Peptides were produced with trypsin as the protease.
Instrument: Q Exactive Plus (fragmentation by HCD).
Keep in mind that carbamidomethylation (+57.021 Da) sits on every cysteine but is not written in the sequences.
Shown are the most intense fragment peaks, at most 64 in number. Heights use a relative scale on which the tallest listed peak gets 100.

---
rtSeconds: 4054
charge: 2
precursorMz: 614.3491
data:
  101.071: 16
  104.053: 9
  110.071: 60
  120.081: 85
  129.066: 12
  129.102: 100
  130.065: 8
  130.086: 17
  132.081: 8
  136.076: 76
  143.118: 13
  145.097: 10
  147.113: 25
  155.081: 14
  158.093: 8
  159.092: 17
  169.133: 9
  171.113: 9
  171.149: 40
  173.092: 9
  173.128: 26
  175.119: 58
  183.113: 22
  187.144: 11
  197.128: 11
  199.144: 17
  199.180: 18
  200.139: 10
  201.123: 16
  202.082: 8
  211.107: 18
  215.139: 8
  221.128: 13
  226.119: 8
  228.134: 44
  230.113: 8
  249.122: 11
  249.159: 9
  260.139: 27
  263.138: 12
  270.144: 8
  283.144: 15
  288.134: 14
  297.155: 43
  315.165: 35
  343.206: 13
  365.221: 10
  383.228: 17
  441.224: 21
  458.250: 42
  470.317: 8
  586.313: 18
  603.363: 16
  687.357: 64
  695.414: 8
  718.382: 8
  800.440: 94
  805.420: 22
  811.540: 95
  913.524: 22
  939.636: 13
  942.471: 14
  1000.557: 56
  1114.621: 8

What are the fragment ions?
{"175.119": "y1", "458.250": "y3", "586.313": "y4", "687.357": "y5", "800.440": "y6", "913.524": "y7", "1000.557": "y8", "228.134": "b2", "315.165": "b3", "158.093": "y1-NH3", "441.224": "y3-NH3", "211.107": "b2-NH3", "297.155": "b3-H2O", "200.139": "a2", "101.071": "immonium Q", "159.092": "immonium W"}

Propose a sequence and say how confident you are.
#1 LNSILTQPWR, probability 0.99

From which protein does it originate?
Protein virilizer homolog (VIRMA, Q69YN4), residues 979 to 988.

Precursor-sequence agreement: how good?
Error +5.3 ppm vs. calculated m/z 614.3459.

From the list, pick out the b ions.
b2 and b3.

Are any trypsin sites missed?
No.